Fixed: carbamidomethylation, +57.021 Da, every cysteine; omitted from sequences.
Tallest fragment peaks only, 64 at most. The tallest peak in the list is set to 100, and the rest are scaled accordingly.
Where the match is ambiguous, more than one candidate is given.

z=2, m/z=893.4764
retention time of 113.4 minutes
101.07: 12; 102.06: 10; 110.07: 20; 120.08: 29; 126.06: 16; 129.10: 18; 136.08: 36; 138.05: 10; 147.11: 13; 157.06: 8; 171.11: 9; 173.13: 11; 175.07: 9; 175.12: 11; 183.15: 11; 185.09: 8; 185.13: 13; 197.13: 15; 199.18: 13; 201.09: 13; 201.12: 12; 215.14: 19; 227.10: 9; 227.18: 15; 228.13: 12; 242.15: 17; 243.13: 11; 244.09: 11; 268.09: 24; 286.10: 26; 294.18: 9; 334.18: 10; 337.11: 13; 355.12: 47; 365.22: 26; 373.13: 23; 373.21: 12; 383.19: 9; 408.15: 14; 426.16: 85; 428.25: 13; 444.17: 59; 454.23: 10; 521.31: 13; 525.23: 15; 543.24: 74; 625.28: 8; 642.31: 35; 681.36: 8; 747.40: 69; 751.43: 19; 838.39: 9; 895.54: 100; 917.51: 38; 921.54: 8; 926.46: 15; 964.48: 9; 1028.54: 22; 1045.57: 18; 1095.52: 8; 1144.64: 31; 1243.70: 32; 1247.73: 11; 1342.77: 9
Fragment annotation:
147.11 y1+ +K
294.18 y2+ +F
365.22 y3+ +A
521.31 y5+ +GV
747.40 y7+ +PE
917.51 y9+ +GL
1045.57 y10+ +Q
1144.64 y11+ +V
1243.70 y12+ +V
1342.77 y13+ +V
286.10 b2+ +(ac)-DQ
373.13 b3+ +S
444.17 b4+ +A
543.24 b5+ +V
642.31 b6+ +V
926.46 b9+ +VQG
129.10 y1-H2O+
1028.54 y10-NH3+
268.09 b2-H2O+
355.12 b3-H2O+
426.16 b4-H2O+
525.23 b5-H2O+
625.28 b6-NH3+
171.11 int(AV)
227.10 int(PE)
228.13 int(VQ)
383.19 int(PEGV)
454.23 int(PEGVA)
101.07 Q immonium
102.06 E immonium
120.08 F immonium
Match: (ac)-DQSAVVVQGLPEGVAFK
Assignment confidence: almost certain
Formula: C80H128N20O26
Precursor mass error: +4.1 ppm
Matched intensity: 61%
Source protein: General transcription factor II-I (GTF2I, P78347)
Residues: 144-160
Measured neutral mass: 1784.938 Da

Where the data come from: This one is from Homo sapiens. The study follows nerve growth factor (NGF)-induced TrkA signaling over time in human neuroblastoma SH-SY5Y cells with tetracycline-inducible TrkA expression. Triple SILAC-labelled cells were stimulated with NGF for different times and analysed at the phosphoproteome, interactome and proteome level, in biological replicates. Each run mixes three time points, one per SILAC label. Sample details: strain: SH-SY5Y; material: cells; genotype: tetracycline-inducible TrkA expression, induced; treatment: NGF, unstimulated control (SILAC mix); method: Q Exactive, triple SILAC labelling; extract: whole proteome, fractionated; silac time points: 0, 24, 48 h; fraction: F2. Proteolysis: trypsin. How were the ions fragmented? By HCD.